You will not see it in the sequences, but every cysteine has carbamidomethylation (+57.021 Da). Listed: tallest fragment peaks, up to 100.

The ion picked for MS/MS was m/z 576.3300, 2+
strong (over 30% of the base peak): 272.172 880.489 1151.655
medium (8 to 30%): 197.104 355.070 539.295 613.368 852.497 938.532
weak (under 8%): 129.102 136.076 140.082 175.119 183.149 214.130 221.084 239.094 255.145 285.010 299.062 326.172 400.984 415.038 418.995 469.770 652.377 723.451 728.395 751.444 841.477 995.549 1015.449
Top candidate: GRPLDLVEPR - 99%
Calculated mass: 1150.6459 Da; Bond coverage: 8 of 9; Termini: one end was not made by the enzyme
Fragment annotation: 175.119: y1; 197.104: b2-NH3; 214.130: b2; 255.145: y2-NH3; 272.172: y2; 326.172: internal PLD; 469.770: y8 2+; 539.295: b5; 613.368: y5; 652.377: b6; 723.451: a7; 728.395: y6; 751.444: b7; 841.477: y7; 852.497: a8; 880.489: b8; 938.532: y8; 1151.655: prec

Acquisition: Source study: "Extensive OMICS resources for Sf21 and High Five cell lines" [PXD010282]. Organisms in this study: Spodoptera frugiperda and Trichoplusia ni. Experimental condition: strain: High Five; material: cells; extract: tryptic peptides, high pH reversed-phase prefractionated; method: MaxQuant Andromeda peak list, HCD FTMS. Proteins were cut into peptides with trypsin. Where isotope peaks gave a fragment's charge, it was converted to its singly charged m/z.